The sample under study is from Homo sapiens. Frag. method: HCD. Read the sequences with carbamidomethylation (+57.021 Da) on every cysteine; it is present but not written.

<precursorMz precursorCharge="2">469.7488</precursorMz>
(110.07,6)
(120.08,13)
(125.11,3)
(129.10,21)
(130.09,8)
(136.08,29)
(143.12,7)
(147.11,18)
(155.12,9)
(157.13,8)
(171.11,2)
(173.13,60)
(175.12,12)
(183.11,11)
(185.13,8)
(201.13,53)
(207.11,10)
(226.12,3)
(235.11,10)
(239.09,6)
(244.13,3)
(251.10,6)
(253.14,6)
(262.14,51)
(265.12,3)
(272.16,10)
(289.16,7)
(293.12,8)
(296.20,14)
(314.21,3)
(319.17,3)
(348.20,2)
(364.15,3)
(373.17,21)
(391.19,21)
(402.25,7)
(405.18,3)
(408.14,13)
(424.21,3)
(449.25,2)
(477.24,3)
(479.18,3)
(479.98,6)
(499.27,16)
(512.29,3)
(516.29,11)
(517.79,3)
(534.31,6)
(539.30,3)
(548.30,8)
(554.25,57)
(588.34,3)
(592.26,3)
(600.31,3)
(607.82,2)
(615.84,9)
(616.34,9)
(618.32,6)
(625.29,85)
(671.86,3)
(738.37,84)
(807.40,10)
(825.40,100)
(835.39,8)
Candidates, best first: {"LSLAYEDK": "99%"}
PTMs: none; Chemical formula: C42H67N9O15; Error: +7.9 ppm; Intensity explained: 79%; Cleavages seen: 7 of 7; From protein: Paired amphipathic helix protein Sin3a (SIN3A, Q96ST3); Residues: 777-784; Neutral mass: 937.483 Da
Ions assigned:
- 825.40: y7
- 625.29: y5
- 738.37: y6
- 173.13: a2
- 554.25: y4
- 201.13: b2
- 262.14: y2
- 136.08: imm Y
- 373.17: y3-H2O
- 129.10: y1-H2O
- 391.19: y3
- 147.11: y1
- 296.20: b3-H2O
- 408.14: internal YED
- 183.11: b2-H2O
- 272.16: internal SLA
- 807.40: y7-H2O
- 235.11: internal AY
- 207.11: internal AY-CO
- 130.09: y1-NH3
- 293.12: internal YE
- 185.13: internal LA
- 157.13: internal LA-CO
- 364.15: internal AYE
- 314.21: b3
- 479.18: internal AYED
- 265.12: internal YE-CO
- 244.13: y2-H2O
- 477.24: internal LAYE
- 348.20: internal LAY